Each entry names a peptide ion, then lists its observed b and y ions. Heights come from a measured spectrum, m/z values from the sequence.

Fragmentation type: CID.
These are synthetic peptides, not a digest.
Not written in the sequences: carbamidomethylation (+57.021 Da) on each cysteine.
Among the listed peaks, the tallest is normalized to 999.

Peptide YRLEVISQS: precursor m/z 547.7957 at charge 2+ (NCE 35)
  234.108 70 = y(2)
  281.653 10 = b(4) 2+
  320.172 40 = b(2)
  321.140 350 = y(3)
  387.729 60 = b(6) 2+
  431.245 100 = b(7) 2+
  433.256 50 = b(3)
  434.225 190 = y(4)
  466.264 20 = y(8) 2+
  495.274 559 = b(8) 2+
  533.293 150 = y(5)
  562.298 80 = b(4)
  661.367 280 = b(5)
  662.336 130 = y(6)
  774.451 999 = b(6)
  775.420 390 = y(7)
  861.483 140 = b(7)
  931.521 10 = y(8)
  989.541 20 = b(8)

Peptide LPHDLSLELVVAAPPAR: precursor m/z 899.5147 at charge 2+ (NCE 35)
  348.203 20 = b(3)
  440.262 589 = y(4)
  463.230 30 = b(4)
  511.299 170 = y(5)
  576.314 30 = b(5)
  582.336 170 = y(6)
  663.346 20 = b(6)
  681.404 190 = y(7)
  776.430 40 = b(7)
  780.473 100 = y(8)
  794.446 999 = y(15) 2+
  842.973 60 = y(16) 2+
  893.557 50 = y(9)
  905.473 20 = b(8)
  1018.557 60 = b(9)
  1022.599 90 = y(10)
  1117.625 120 = b(10)
  1135.683 50 = y(11)
  1216.694 110 = b(11)
  1222.715 100 = y(12)
  1287.731 140 = b(12)
  1335.799 60 = y(13)
  1358.768 430 = b(13)
  1450.826 40 = y(14)
  1587.885 20 = y(15)

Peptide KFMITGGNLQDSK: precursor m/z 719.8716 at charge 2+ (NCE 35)
  234.145 140 = y(2)
  276.171 70 = b(2)
  349.172 70 = y(3)
  407.211 70 = b(3)
  460.228 40 = y(9) 2+
  477.230 60 = y(4)
  520.295 260 = b(4)
  590.314 60 = y(5)
  603.303 110 = b(11) 2+
  621.343 150 = b(5)
  646.819 50 = b(12) 2+
  655.824 80 = y(12) 2+
  678.364 60 = b(6)
  704.357 60 = y(6)
  735.386 20 = b(7)
  761.379 140 = y(7)
  818.400 559 = y(8)
  849.429 40 = b(8)
  919.448 999 = y(9)
  962.513 100 = b(9)
  1032.532 460 = y(10)
  1090.571 120 = b(10)
  1163.573 450 = y(11)
  1205.598 569 = b(11)
  1292.630 80 = b(12)
  1310.641 410 = y(12)

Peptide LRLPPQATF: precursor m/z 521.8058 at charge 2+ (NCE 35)
  166.086 70 = y(1)
  267.134 110 = y(2)
  270.192 150 = b(2)
  338.171 40 = y(3)
  353.224 30 = b(6) 2+
  383.277 120 = b(3)
  388.742 140 = b(7) 2+
  439.266 999 = b(8) 2+
  465.264 20 = y(8) 2+
  480.329 20 = b(4)
  563.282 20 = y(5)
  660.335 110 = y(6)
  705.441 110 = b(6)
  773.419 200 = y(7)
  776.478 190 = b(7)
  877.525 80 = b(8)

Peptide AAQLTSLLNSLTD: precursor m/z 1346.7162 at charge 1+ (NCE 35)
  485.272 23 = b(5)
  549.251 23 = y(5)
  572.304 23 = b(6)
  662.336 46 = y(6)
  685.388 230 = b(7)
  775.420 80 = y(7)
  798.472 551 = b(8)
  862.452 80 = y(8)
  912.515 356 = b(9)
  963.499 172 = y(9)
  999.547 838 = b(10)
  1076.583 562 = y(10)
  1112.631 746 = b(11)
  1204.642 103 = y(11)
  1213.679 999 = b(12)
  1275.679 23 = y(12)

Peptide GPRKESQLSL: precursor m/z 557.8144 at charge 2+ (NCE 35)
  219.134 78 = y(2)
  311.183 62 = b(3)
  328.180 47 = b(6) 2+
  332.218 47 = y(3)
  392.209 78 = b(7) 2+
  439.278 265 = b(4)
  448.751 999 = b(8) 2+
  492.267 656 = b(9) 2+
  529.304 47 = y(9) 2+
  568.320 109 = b(5)
  655.352 94 = b(6)
  783.411 219 = b(7)
  804.446 31 = y(7)
  896.495 140 = b(8)